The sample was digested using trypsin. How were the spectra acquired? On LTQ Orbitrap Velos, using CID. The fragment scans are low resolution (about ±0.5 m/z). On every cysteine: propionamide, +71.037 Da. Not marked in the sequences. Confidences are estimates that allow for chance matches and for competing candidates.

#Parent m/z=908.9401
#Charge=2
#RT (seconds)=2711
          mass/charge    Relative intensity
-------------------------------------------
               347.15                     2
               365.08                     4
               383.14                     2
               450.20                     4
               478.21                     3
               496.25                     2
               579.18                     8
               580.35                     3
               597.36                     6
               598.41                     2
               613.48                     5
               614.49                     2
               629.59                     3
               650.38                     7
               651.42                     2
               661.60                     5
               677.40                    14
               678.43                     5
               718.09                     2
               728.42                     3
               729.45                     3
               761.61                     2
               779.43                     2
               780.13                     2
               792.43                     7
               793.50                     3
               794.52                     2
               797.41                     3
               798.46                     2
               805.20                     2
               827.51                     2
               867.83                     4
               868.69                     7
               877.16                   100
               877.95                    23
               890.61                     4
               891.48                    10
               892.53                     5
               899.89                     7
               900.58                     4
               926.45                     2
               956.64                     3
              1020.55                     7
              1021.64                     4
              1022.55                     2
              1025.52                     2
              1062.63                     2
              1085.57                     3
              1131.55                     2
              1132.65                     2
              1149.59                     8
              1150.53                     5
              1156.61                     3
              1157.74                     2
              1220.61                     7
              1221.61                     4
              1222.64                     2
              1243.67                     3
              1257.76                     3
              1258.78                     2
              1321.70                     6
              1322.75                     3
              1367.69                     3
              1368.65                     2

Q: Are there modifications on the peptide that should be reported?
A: Yes, cyclisation to pyroglutamate on the N-terminus and oxidation on M14.

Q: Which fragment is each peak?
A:
450.20 → y3
677.40 → y5
792.43 → y6
891.48 → y7
1020.55 → y8
1149.59 → y9
1220.61 → y10
1321.70 → y11
383.14 → b4
496.25 → b5
597.36 → b6
797.41 → b8
926.45 → b9
1025.52 → b10
1367.69 → b13
1131.55 → y9-H2O
365.08 → b4-H2O
478.21 → b5-H2O
650.38 → b7-H2O
598.41 → b6 isotope
678.43 → y5 isotope
793.50 → y6 isotope
798.46 → b8 isotope
892.53 → y7 isotope
1021.64 → y8 isotope
1150.53 → y9 isotope
1221.61 → y10 isotope
1322.75 → y11 isotope
1368.65 → b13 isotope

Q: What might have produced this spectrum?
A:
1. [Gln->pyro-Glu]-QPSSLTAEEVDNIM[Oxidation]KR: 0.99

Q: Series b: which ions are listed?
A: b4, b5, b6, b8, b9, b10 and b13.